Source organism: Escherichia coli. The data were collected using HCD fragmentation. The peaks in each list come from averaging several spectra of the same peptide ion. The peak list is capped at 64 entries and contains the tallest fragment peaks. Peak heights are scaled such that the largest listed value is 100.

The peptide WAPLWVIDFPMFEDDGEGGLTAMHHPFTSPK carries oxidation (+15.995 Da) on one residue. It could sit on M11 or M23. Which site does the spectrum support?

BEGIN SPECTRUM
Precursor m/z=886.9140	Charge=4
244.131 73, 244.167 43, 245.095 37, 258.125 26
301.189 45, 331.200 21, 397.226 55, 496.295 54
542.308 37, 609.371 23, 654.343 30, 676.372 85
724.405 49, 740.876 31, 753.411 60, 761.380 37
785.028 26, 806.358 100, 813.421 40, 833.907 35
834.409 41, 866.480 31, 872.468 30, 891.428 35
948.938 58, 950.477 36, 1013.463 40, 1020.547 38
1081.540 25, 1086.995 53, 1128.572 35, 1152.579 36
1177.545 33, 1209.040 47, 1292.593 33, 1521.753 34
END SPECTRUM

The assignment to M11 agrees with y18++ at 948.938, y19++ at 1013.463 and y20++ at 1086.995, while the assignment to M23 does not. WAPLWVIDFPM(ox)FEDDGEGGLTAMHHPFTSPK, with M11 as the site.

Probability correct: 98%
Interpreted peaks: 244.167 -> y2 | 331.200 -> y3 | 676.372 -> y6 | 813.421 -> y7 | 950.477 -> y8 | 1081.540 -> y9 | 1152.579 -> y10 | 740.876 -> y14++ | 833.907 -> y16++ | 891.428 -> y17++ | 948.938 -> y18++ | 1013.463 -> y19++ | 1086.995 -> y20++ | 1209.040 -> y22++ | 806.358 -> y22+++ | 258.125 -> b2 | 654.343 -> b5 | 753.411 -> b6 | 245.095 -> PM(ox) internal | 397.226 -> PLW internal | 496.295 -> PLWV internal | 609.371 -> PLWVI internal | 724.405 -> PLWVID internal | 834.409 -> y16++ M+1